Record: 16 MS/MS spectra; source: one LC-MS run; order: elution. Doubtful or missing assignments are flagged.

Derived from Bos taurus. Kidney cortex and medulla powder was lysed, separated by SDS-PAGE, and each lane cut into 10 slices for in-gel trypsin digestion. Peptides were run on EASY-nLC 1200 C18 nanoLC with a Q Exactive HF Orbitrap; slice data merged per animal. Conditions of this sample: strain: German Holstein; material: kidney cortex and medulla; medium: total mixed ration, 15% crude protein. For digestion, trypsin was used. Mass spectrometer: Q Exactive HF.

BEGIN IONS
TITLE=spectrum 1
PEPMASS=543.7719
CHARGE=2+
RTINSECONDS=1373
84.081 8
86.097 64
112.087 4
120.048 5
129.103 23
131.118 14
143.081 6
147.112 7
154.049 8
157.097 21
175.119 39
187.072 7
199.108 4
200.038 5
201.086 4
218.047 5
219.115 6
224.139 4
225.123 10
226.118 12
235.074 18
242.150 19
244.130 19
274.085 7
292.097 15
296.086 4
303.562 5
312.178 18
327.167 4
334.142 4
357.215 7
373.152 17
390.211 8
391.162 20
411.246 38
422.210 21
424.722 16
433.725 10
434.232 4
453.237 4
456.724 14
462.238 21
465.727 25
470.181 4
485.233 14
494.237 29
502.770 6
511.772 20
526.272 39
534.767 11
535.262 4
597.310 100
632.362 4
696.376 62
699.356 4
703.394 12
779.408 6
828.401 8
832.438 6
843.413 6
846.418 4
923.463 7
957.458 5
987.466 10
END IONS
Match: VGSM(ox)VADVHR (confident, 99%)
Mods: oxidation on M4 | Chemical formula: C44H75N15O15S | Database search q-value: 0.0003
Marked peaks: 597.310 -> y5 | 696.376 -> y6 | 526.272 -> y4 | 175.119 -> y1 | 411.246 -> y3 | 494.237 -> y9^2 | 465.727 -> y8^2 | 129.103 -> a2 | 462.238 -> y9-CH4SO^2 | 422.210 -> y7^2 | 157.097 -> b2 | 511.772 -> prec-CH4SO^2 | 391.162 -> b4 | 244.130 -> b3 | 235.074 -> internal-SM(ox) | 312.178 -> y2 | 373.152 -> b4-H2O | 292.097 -> internal-GSM(ox) | 485.233 -> y9-H2O^2 | 226.118 -> b3-H2O | 534.767 -> prec-H2O^2 | 433.725 -> y8-CH4SO^2 | 987.466 -> y9 | 390.211 -> y7-CH4SO^2 | 274.085 -> internal-GSM(ox)-H2O | 187.072 -> internal-AD | 923.463 -> y9-CH4SO | 843.413 -> y7 | 112.087 -> R-NH3 immonium | 327.167 -> b4-CH4SO | 535.262 -> prec-NH3^2 | 334.142 -> internal-SM(ox)V

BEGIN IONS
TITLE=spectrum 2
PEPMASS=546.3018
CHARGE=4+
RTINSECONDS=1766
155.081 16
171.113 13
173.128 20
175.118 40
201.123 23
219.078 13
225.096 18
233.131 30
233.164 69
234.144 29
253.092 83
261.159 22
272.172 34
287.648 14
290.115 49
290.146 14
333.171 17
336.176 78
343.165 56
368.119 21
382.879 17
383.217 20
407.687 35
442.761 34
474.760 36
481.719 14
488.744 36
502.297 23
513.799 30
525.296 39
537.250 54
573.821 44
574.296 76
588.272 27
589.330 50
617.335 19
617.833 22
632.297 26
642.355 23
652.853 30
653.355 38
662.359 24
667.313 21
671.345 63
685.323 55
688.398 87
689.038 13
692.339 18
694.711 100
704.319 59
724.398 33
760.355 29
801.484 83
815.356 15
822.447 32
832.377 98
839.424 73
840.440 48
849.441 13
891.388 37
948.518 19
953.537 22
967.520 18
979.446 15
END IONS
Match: VPGRPQELASPPASRPTPAPR picked at isotope +1 (fairly confident, 85%) / something unlisted (doubtful, 15%)
Mods: none | Chemical formula: C95H157N31O28 | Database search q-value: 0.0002
Marked peaks: 694.711 -> y20^3 | 573.821 -> y11^2 | 175.118 -> y1 | 525.296 -> y10^2 | 653.355 -> y13^2 M+1 | 474.760 -> b9^2 | 272.172 -> y2 | 652.853 -> y13^2 | 662.359 -> y19^3 | 617.833 -> y12^2 M+1 | 617.335 -> y12^2 | 948.518 -> b9 | 382.879 -> y11^3

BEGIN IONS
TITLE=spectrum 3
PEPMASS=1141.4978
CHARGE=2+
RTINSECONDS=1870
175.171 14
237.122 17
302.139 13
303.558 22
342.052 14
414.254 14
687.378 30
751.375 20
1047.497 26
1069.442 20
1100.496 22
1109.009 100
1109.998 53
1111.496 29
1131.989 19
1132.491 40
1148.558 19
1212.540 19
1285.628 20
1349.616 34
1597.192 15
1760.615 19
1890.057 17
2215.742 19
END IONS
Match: TYFSC(pam)TSAHTSTGDGTAM(ox)VTR picked at isotope +1 (tentative, 60%) / something unlisted (tentative, 40%)
Marked peaks: 1132.491 -> prec-NH3^2 | 1349.616 -> y13 | 687.378 -> y7-CH4SO | 1111.496 -> y11 | 751.375 -> y7 | 1069.442 -> b9 | 1131.989 -> prec-H2O^2 | 1212.540 -> y12 | 1148.558 -> y12-CH4SO | 237.122 -> a2

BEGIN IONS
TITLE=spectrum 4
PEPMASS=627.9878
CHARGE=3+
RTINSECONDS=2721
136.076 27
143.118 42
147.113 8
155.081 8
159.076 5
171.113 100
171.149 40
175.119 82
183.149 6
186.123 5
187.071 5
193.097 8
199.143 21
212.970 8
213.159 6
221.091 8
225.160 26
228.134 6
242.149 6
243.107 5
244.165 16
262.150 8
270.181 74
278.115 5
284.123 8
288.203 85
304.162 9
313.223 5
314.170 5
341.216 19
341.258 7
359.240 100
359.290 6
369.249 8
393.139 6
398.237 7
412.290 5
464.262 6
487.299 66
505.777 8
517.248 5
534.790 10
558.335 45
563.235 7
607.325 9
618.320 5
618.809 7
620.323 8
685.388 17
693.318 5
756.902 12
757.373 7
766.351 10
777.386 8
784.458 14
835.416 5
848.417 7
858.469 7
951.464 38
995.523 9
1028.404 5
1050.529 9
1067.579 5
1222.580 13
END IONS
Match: VAVVAGYGDVGKGC(triox)AQALR (fairly confident, 85%) / something unlisted (doubtful, 15%)
Mods: trioxidation on C14 | Chemical formula: C79H132N24O27S | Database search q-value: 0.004
Marked peaks: 359.240 -> y3 | 171.113 -> b2 | 288.203 -> y2 | 175.119 -> y1 | 270.181 -> b3 | 487.299 -> y4 | 558.335 -> y5 | 143.118 -> a2 | 171.149 -> internal-VV-CO | 951.464 -> y9 | 136.076 -> Y immonium | 199.143 -> internal-VV | 341.216 -> internal-AVVA | 1222.580 -> y12 | 766.351 -> y7 | 1050.529 -> y10 | 369.249 -> b4 | 221.091 -> internal-GY | 193.097 -> internal-GY-CO | 228.134 -> internal-VAG | 393.139 -> internal-GYGD | 186.123 -> internal-GK | 278.115 -> internal-GYG

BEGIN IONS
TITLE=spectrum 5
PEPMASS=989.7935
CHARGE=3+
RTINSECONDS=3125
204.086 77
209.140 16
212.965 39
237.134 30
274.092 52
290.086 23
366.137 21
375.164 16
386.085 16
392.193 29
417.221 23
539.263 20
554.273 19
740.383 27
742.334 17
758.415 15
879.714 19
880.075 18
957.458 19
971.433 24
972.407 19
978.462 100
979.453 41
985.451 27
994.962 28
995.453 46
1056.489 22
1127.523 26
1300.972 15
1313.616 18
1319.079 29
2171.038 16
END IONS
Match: HVN(deam)GQDQVVPGLYAC(pam)GEAAC(pam)ASVHGANR picked at isotope +1 (leaning, 80%) / something unlisted (doubtful, 20%)
Marked peaks: 978.462 -> b9 | 237.134 -> b2 | 994.962 -> y19^2 | 740.383 -> y7 | 985.451 -> y9 | 1127.523 -> y11 | 417.221 -> y4 | 1056.489 -> y10 | 554.273 -> y5 | 1313.616 -> y13 | 209.140 -> a2

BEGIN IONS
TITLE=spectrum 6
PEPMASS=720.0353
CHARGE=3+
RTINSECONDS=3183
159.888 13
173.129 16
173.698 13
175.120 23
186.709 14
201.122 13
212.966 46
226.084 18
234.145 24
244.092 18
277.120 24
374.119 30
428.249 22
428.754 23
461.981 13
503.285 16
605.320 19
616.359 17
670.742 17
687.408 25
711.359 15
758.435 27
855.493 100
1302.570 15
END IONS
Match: IKEFYSYQNEPAAIENLK picked at isotope +1 (fairly confident, 90%)
Mods: none | Chemical formula: C99H149N23O31 | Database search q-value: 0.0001
Marked peaks: 855.493 -> y8 | 758.435 -> y7 | 687.408 -> y6 | 277.120 -> internal-EF | 428.754 -> y8^2 M+1 | 428.249 -> y8^2 | 605.320 -> y11-NH3^2 | 244.092 -> internal-NE | 226.084 -> internal-NE-H2O | 616.359 -> y5 | 503.285 -> y4

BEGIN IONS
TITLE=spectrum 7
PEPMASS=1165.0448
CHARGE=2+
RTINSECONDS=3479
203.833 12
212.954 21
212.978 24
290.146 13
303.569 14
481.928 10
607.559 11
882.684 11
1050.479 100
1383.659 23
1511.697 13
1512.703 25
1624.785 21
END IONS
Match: ADSSSQQLQGYIPSNYVAEDR picked at isotope +1 (fairly confident, 90%)
Mods: none | Chemical formula: C98H150N28O38 | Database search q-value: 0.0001
Marked peaks: 1050.479 -> y9 | 1512.703 -> y13 M+1 | 1383.659 -> y12 | 1624.785 -> y14 | 290.146 -> y2 | 1511.697 -> y13

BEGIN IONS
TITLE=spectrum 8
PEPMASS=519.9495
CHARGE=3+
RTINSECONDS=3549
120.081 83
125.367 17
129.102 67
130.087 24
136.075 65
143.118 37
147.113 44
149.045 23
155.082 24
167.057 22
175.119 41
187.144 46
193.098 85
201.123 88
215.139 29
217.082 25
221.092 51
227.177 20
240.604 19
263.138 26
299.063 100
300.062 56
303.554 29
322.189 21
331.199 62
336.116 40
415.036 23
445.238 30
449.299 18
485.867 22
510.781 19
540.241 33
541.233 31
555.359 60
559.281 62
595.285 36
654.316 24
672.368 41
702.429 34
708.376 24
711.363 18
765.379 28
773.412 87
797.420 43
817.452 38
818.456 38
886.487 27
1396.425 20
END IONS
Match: ENSGIGILTLNNPSK picked at isotope +1 (confident, 98%)
Mods: none | Chemical formula: C66H113N19O24 | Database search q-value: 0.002
Marked peaks: 773.412 -> y7 | 129.102 -> y1-H2O | 331.199 -> y3 | 559.281 -> y5 | 147.113 -> y1 | 672.368 -> y6 | 540.241 -> b6-H2O | 541.233 -> b6-NH3 | 445.238 -> y4 | 886.487 -> y8 | 130.087 -> y1-NH3 | 654.316 -> b7-NH3

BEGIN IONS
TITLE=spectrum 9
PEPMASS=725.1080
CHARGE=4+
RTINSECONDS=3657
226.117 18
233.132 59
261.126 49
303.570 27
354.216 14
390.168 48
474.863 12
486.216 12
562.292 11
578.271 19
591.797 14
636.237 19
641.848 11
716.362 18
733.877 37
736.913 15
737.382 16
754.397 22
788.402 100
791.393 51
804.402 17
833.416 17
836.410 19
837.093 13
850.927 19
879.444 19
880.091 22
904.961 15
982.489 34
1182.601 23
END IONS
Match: M(ox)LEMDPQKVNIN(deam)GGAVSLGHPIGMSGAR picked at isotope +1 (fairly confident, 90%)
Mods: oxidation on M1 and deamidation on N12 | Chemical formula: C121H202N36O40S3
Marked peaks: 788.402 -> y8 | 233.132 -> a2 | 791.393 -> y17^2 | 261.126 -> b2 | 390.168 -> b3 | 733.877 -> y16^2 | 982.489 -> y10 | 1182.601 -> y12 | 754.397 -> y23^3 | 636.237 -> b5 | 578.271 -> y6 | 879.444 -> y26^3 | 836.410 -> b24^3 | 226.117 -> internal-PQ | 904.961 -> y19^2 | 354.216 -> internal-PQK | 486.216 -> b8-H2O^2

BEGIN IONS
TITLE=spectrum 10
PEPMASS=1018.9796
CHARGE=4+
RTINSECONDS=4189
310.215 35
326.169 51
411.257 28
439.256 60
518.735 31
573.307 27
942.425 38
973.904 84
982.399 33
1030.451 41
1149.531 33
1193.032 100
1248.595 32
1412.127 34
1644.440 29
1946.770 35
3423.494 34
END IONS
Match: YASIC(pam)QQNGLVPIVEPEVIPDGSHDMEHC(pam)QYVTEK picked at isotope +2 (tentative, 60%) / something unlisted (tentative, 40%)
Marked peaks: 1193.032 -> y20^2 | 973.904 -> y16^2 | 439.256 -> internal-PIVE | 326.169 -> internal-VEP | 1030.451 -> y17^2 | 1946.770 -> y16 | 1412.127 -> y24^2 | 1149.531 -> b10 | 1248.595 -> b11

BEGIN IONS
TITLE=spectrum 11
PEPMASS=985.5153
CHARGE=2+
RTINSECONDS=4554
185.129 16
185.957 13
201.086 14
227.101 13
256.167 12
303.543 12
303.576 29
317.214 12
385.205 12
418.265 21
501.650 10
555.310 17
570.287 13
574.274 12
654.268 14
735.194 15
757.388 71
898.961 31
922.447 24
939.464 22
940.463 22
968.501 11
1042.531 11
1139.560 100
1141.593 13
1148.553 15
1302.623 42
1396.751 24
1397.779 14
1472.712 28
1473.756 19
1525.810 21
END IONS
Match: AIAELGIYPAVDPLD(-h2o)STSR (doubtful, 25%) / AIAELGIYPAVDPLDST(-h2o)SR (doubtful, 25%) / AIAELGIYPAVDPLDSTS(-h2o)R (doubtful, 15%) / AIAELGIYPAVDPLDS(-h2o)TSR (doubtful, 15%)
The doubt is over which residue is modified.
Marked peaks (first sequence): 1139.560 -> y11 | 757.388 -> y7 | 1302.623 -> y12 | 1472.712 -> y14 | 555.310 -> b6 | 185.129 -> b2 | 201.086 -> internal-AE | 570.287 -> y11^2 | 256.167 -> b3 | 385.205 -> b4 | 1042.531 -> y10

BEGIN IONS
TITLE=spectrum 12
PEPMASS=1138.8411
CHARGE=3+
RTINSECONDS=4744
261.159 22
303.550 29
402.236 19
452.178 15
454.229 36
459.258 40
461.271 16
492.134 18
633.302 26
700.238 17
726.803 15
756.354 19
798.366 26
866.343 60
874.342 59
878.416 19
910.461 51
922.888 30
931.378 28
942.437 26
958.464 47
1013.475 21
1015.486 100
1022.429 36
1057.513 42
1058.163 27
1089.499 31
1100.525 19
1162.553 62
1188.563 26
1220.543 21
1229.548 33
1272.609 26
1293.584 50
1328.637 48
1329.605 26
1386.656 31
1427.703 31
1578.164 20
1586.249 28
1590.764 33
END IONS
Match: LFPAGLDQTDM(ox)HGDSEYNIMFGPDIC(pam)GPGTK picked at isotope +1 (leaning, 70%) / LFPAGLDQTDM(ox)HGDSEYN(deam)IMFGPDIC(pam)GPGTK (doubtful, 10%) / something unlisted (doubtful, 20%)
Deamidation and a 13C precursor both add about 1 Da.
Marked peaks (first sequence): 1015.486 -> y10 | 1162.553 -> y11 | 1293.584 -> y12 | 958.464 -> y9 | 459.258 -> y5 | 454.229 -> internal-PAGLD | 633.302 -> y6 | 261.159 -> b2 | 402.236 -> y4

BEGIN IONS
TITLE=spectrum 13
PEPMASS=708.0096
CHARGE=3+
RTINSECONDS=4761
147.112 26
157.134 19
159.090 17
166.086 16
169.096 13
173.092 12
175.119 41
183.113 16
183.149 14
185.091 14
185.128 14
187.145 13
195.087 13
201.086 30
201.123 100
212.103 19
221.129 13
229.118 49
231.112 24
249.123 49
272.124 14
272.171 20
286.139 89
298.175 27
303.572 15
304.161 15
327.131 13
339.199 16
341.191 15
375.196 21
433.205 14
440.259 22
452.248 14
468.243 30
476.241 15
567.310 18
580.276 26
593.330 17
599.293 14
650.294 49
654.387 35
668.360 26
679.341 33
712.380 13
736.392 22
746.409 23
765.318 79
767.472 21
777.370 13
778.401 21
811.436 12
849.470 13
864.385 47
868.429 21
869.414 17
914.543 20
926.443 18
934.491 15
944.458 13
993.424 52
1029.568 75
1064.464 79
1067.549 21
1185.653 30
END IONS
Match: EFPGLAEVTIAEVDC(pam)TAER picked at isotope +1 (confident, 99%)
Mods: propionamide on C15 | Chemical formula: C91H145N23O33S | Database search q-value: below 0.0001
Marked peaks: 1064.464 -> y9 | 765.318 -> y6 | 993.424 -> y8 | 650.294 -> y5 | 249.123 -> a2 | 864.385 -> y7 | 175.119 -> y1 | 468.243 -> internal-PGLAE | 580.276 -> y10-H2O^2 | 375.196 -> y3 | 926.443 -> b9-H2O | 567.310 -> internal-PGLAEV | 339.199 -> internal-PGLA | 304.161 -> y2 | 476.241 -> y4 | 944.458 -> b9

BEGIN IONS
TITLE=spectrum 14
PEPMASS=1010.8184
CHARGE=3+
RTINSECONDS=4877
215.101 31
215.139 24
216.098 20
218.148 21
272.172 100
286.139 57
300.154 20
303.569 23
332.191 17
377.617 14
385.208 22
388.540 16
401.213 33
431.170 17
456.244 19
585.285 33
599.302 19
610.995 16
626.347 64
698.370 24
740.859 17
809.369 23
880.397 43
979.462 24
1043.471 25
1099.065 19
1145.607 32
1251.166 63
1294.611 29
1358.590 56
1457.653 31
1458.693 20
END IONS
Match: DVAVAELSQQGC(pam)SVIVSDLYAM(ox)NFEPR picked at isotope +2 (confident, 98%)
Mods: propionamide on C12 and oxidation on M22 | Chemical formula: C130H206N34O45S2 | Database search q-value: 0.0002
Marked peaks: 272.172 -> y2 | 286.139 -> b3 | 1358.590 -> y11 | 880.397 -> y7 | 585.285 -> b6 | 401.213 -> y3 | 215.101 -> b2 | 1457.653 -> y12 | 1294.611 -> y11-CH4SO | 1043.471 -> y8 | 698.370 -> b7 | 979.462 -> y8-CH4SO | 809.369 -> y6 | 385.208 -> b4 | 300.154 -> internal-VAE | 1458.693 -> b14 | 216.098 -> internal-SQ | 456.244 -> b5

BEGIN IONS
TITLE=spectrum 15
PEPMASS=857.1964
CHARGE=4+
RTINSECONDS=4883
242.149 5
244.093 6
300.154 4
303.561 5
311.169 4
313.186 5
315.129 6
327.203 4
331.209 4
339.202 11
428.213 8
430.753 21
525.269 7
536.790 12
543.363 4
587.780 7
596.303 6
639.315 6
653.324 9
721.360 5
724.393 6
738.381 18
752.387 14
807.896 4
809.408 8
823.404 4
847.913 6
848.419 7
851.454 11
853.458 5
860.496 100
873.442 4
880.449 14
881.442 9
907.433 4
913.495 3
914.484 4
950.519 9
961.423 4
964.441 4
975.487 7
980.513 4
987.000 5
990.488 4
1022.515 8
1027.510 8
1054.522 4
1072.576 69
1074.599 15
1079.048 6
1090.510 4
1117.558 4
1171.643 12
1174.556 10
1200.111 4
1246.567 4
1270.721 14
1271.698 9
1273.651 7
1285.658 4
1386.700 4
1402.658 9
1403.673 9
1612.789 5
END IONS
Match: ALQDPNVAAFM(ox)VEPIQGEAGVVVPDPGYLVGVR picked at isotope +2 (fairly confident, 95%)
Mods: oxidation on M11 | Chemical formula: C154H243N39O47S | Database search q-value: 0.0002
Marked peaks: 860.496 -> y8 | 1072.576 -> y10 | 430.753 -> y8^2 | 738.381 -> b7 | 1270.721 -> y12 | 880.449 -> b9 | 1171.643 -> y11 | 536.790 -> y10^2 | 339.202 -> internal-PIQ | 1174.556 -> b11 | 1403.673 -> b13 M+1 | 1402.658 -> b13 | 1027.510 -> b10 | 809.408 -> b8 | 428.213 -> b4 | 525.269 -> b5 | 596.303 -> internal-PIQGEA | 315.129 -> internal-QGE | 639.315 -> b6 | 244.093 -> internal-QD | 721.360 -> b7-NH3 | 242.149 -> internal-LQ | 313.186 -> b3 | 1612.789 -> b15 | 543.363 -> y5 | 311.169 -> internal-PNV | 327.203 -> internal-AGVV | 331.209 -> y3

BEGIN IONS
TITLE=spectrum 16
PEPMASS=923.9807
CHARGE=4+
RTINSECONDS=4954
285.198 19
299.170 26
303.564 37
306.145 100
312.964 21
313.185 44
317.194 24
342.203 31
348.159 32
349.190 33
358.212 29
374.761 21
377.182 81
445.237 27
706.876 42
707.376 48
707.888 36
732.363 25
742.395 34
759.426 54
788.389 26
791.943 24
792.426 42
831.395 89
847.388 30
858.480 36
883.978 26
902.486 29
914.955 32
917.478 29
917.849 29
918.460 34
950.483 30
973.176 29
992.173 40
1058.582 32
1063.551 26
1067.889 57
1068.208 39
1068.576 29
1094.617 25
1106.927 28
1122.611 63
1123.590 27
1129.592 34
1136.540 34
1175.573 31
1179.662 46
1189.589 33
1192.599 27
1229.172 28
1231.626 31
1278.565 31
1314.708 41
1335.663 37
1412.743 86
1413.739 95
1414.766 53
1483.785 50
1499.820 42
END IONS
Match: AAYALGGLGSGFASN(deam)KEELSALVAPAFAHTSQVLVDK picked at isotope +2 (leaning, 75%) / AAYALGGLGSGFASNKEELSALVAPAFAHTSQVLVDK picked at isotope +3 (doubtful, 15%)
Deamidation and a 13C precursor both add about 1 Da.
Marked peaks (first sequence): 306.145 -> b3 | 1413.739 -> y13 M+1 | 1412.743 -> y13 | 377.182 -> b4 | 1067.889 -> y32^3 | 1483.785 -> y14 | 707.376 -> y13^2 M+1 | 706.876 -> y13^2 | 992.173 -> y29^3 | 742.395 -> y14^2 | 918.460 -> b11 | 342.203 -> y6-H2O^2 | 973.176 -> y28^3 | 883.978 -> y17^2 | 299.170 -> internal-ALGG | 791.943 -> y15^2